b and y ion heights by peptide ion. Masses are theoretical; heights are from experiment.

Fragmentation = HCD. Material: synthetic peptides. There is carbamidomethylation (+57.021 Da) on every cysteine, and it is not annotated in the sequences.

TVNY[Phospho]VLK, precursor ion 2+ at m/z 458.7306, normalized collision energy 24
147.113 4 y1
201.123 26 b2
260.197 2 y2
315.166 1 b3
358.673 1 y5++
359.265 2 y3
408.207 7 y6++
558.196 2 b4
602.295 5 y4
657.264 2 b5
716.338 100 y5
815.406 6 y6

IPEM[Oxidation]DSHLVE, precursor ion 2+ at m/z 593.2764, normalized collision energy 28
148.060 7 y1
211.144 5 b2
247.129 20 y2
340.187 1 b3
360.213 2 y3
413.674 55 b7++
470.216 69 b8++
497.272 1 y4
519.750 49 b9++
536.734 100 y9++
602.249 4 b5
689.281 2 b6
699.331 2 y6
826.340 30 b7
846.366 4 y7
939.424 13 b8
975.409 8 y8
1038.492 2 b9
1072.462 16 y9

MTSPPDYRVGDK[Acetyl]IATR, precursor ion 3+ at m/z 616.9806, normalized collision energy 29
175.119 4 y1
233.095 14 b2
610.841 60 y10++
630.393 14 y5
668.354 12 y11++
716.881 91 y12++
765.407 70 y13++
808.923 100 y14++
859.447 39 y15++

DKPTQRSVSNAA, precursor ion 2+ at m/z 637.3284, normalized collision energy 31
161.092 5 y2
244.129 19 b2
275.135 1 y3
362.167 4 y4
456.749 2 b8++
500.265 1 b9++
515.767 39 y10++
557.286 13 b10++
579.815 19 y11++
592.805 20 b11++
704.369 5 y7
726.389 1 b6
813.421 1 b7
832.427 5 y8
912.490 7 b8
933.475 8 y9
999.522 4 b9
1030.528 100 y10
1113.565 2 b10

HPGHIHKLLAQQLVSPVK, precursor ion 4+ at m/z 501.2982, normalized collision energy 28
147.113 19 y1
235.119 26 b2
246.181 6 y2
265.171 3 y5++
292.140 2 b3
321.713 2 y6++
340.175 3 b6++
343.234 52 y3
368.886 2 b10+++
404.222 2 b7++
411.572 25 b11+++
429.199 10 b4
430.266 68 y4
454.258 27 b12+++
460.764 2 b8++
491.953 13 b13+++
517.306 11 b9++
529.334 100 y5
542.283 9 b5
552.825 14 b10++
616.854 21 b11++
622.375 14 y17+++
642.419 60 y6
679.342 8 b6
680.883 37 b12++
730.951 5 y13++
737.425 11 b13++
770.477 30 y7

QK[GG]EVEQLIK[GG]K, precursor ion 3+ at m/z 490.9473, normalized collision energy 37
147.113 50 y1
389.251 100 y2
500.246 14 b3
502.335 58 y3
599.315 8 b4
615.419 36 y4
728.357 10 b5
856.416 7 b6

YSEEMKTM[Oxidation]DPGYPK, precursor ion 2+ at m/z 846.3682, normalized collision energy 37
147.113 14 y1
244.166 100 y2
251.103 9 b2
380.145 5 b3
407.229 9 y3
464.250 4 y4
509.188 13 b4
561.303 80 y5
640.228 4 b5
869.371 5 b7
924.413 5 y8
1052.508 3 y9
1131.433 7 b9
1285.508 1 b11

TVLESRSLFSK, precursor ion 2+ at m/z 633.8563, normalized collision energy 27
147.113 20 y1
201.123 52 b2
234.145 40 y2
314.207 11 b3
381.213 18 y3
412.735 5 y7++
443.250 4 b4
443.753 2 b8++
477.256 4 y8++
494.297 1 y4
517.287 1 b9++
533.798 86 y9++
560.803 2 b10++
581.329 4 y5
583.332 18 y10++
686.383 6 b6
737.430 4 y6
773.415 5 b7
824.462 27 y7
886.499 26 b8
953.505 41 y8
1033.568 51 b9
1066.589 100 y9
1120.600 29 b10
1165.658 1 y10

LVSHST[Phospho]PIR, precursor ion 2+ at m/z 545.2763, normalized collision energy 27
175.119 17 y1
213.160 20 b2
288.203 2 y2
300.192 2 b3
385.256 51 y3
395.684 21 y6++
437.251 9 b4
439.200 100 y7++
488.734 22 y8++
524.283 4 b5
566.270 3 y4
653.302 21 y5
705.297 12 b6
790.361 8 y6
877.393 50 y7
915.434 6 b8

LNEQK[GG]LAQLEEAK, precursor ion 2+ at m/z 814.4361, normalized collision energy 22
147.113 17 y1
218.150 36 y2
228.134 18 b2
347.193 24 y3
357.177 17 b3
476.235 37 y4
485.235 13 b4
589.319 44 y5
636.351 35 y10++
700.873 84 y11++
717.378 41 y6
727.373 59 b5
741.383 13 b12++
757.894 49 y12++
788.415 100 y7
840.457 52 b6
901.499 95 y8
911.495 34 b7
1039.553 26 b8
1143.637 46 y9
1152.637 24 b9
1281.680 25 b10
1410.722 25 b11
1481.759 11 b12

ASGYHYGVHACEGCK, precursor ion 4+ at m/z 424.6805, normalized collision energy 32
147.113 38 y1
159.076 19 b2
307.143 19 y2
327.123 3 y5++
340.145 18 b6++
362.641 3 y6++
364.165 39 y3
379.161 11 b4
431.171 61 y7++
439.854 92 y11+++
480.705 4 y8++
486.720 12 b9++
493.208 23 y4
494.208 26 y12+++
509.216 27 y9++
513.215 33 y13+++
542.226 41 y14+++
590.747 69 y10++
653.238 58 y5
659.277 53 y11++
724.275 100 y6
740.808 8 y12++
861.334 27 y7
960.403 3 y8
972.432 4 b9
1017.424 20 y9
1180.487 12 y10